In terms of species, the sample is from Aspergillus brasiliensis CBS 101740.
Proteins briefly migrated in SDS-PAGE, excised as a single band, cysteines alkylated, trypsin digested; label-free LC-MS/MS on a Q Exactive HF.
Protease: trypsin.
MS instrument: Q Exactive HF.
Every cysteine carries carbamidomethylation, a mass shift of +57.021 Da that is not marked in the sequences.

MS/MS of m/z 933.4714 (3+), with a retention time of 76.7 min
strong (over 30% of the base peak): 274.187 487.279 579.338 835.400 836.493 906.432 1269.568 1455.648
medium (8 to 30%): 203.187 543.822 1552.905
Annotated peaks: 274.19 -> y2, 835.40 -> y7, 906.43 -> y8, 1269.57 -> y11, 1455.65 -> y12, 836.49 -> b7, 487.28 -> b8 2+, 543.82 -> b9 2+, 579.34 -> b10 2+
Assignment: IREVQPIHLAWWTFDAPEGYDVR (prob. 90%)
Mods: none; Formula: C131H188N34O35; Precursor error: -1.9 ppm; Share of listed intensity explained: 90%; Cleavages seen: 9 of 22; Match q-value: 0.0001; Protein: Uncharacterized protein (ASPBRDRAFT_179032, A0A1L9UH85); Residues: 63-85; Protein's organism: Aspergillus brasiliensis